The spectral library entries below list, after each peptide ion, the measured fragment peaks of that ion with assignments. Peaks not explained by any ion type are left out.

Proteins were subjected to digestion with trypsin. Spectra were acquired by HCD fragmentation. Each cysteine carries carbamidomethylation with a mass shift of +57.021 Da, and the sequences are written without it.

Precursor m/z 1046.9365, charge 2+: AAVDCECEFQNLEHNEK
115.087 214 a2
143.082 484 b2
215.102 182 int VD
242.150 342 b3
252.109 172 int HN
258.146 181 y2-H2O
276.064 274 int DC
276.157 254 y2
290.081 274 int CE
357.180 223 b4
381.153 173 int EHN
390.201 509 y3
405.110 183 int DCE
450.113 218 int CEC
527.255 999 y4
656.309 570 y5
769.374 387 y6
868.862 481 y13++
883.427 782 y7
917.348 182 y14-H2O++
926.370 536 y14++
975.896 550 y15++
994.446 318 y8-NH3
1011.479 457 y8
1038.435 246 precursor-NH3++
1141.524 219 y9-NH3
1158.559 773 y9
1287.595 654 y10
1430.601 226 y11-NH3
1447.616 891 y11
1576.661 344 y12
1851.709 337 y14
Conf.: high, 99%